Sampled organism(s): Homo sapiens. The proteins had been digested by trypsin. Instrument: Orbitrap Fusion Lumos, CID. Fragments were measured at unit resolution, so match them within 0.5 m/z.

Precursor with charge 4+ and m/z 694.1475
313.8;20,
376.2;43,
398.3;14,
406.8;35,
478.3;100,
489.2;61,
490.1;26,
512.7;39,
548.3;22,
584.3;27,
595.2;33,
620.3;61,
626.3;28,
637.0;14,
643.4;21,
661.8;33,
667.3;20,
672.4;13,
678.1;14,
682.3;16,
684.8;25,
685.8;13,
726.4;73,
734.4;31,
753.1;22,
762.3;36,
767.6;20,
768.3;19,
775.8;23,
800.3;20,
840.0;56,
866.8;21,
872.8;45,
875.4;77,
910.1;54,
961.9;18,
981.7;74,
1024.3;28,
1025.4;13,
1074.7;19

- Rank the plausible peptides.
  [TMT6plex]-GPK[TMT6plex]VDVNAPDVQAPDWHLK[TMT6plex] (prob. 99%)

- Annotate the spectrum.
  376.2 y_1
489.2 y_2
626.3 y_3
313.8 y_3++
406.8 y_4++
1024.3 y_6
548.3 y_7++
661.8 y_9++
768.3 y_11++
910.1 y_14++
478.3 b_5++
620.3 b_8++
726.4 b_10++
775.8 b_11++
840.0 b_12++
875.4 b_13++
981.7 b_15++
1074.7 b_16++
762.3 b_17+++
800.3 b_18+++
512.7 y_6++ or y_11+++
490.1 y_2 13C
1025.4 y_6 13C